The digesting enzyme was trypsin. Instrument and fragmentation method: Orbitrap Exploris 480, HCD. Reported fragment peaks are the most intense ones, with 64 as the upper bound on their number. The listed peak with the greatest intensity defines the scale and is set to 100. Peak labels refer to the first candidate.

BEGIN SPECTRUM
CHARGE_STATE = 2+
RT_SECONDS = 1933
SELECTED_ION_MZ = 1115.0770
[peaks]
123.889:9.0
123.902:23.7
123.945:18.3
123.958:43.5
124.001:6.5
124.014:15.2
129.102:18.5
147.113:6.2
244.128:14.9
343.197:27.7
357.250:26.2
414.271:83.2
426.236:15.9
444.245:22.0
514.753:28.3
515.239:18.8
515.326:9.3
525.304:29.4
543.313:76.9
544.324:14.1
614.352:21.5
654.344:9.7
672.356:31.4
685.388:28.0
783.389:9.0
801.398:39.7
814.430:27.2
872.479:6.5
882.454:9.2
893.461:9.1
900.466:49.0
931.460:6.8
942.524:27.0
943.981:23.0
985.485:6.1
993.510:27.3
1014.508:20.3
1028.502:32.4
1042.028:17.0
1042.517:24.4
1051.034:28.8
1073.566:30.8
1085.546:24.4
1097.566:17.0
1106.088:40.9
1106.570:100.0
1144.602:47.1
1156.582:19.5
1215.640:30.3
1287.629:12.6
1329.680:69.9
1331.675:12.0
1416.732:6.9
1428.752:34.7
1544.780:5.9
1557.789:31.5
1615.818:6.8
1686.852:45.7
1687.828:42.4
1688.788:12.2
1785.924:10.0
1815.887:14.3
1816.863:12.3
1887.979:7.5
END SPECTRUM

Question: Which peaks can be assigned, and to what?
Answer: y1 at 147.113; y3 at 357.250; y4 at 414.271; y6 at 614.352; y7 at 685.388; y8 at 814.430; y9 at 942.524; y10 at 1073.566; y11 at 1144.602; y12 at 1215.640; y13 at 1329.680; y14 at 1428.752; y15 at 1557.789; y17 at 1785.924; y17++ at 893.461; y18++ at 943.981; y19++ at 993.510; y20++ at 1051.034; b2 at 244.128; b3 at 343.197; b4 at 444.245; b5 at 543.313; b6 at 672.356; b7 at 801.398; b8 at 900.466; b9 at 1014.508; b10 at 1085.546; b11 at 1156.582; b12 at 1287.629; b14 at 1544.780; b15 at 1615.818; b16 at 1686.852; b17 at 1815.887; b19++ at 985.485; b20++ at 1042.028; y1-H2O at 129.102; y20-NH3++ at 1042.517; b4-H2O at 426.236; b5-H2O at 525.304; b6-H2O at 654.344; b7-H2O at 783.389; b8-H2O at 882.454; a8 at 872.479; prec-NH3++ at 1106.570

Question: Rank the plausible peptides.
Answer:
#1 KDVTVEEVNAAMKEAAEGPLK | 99%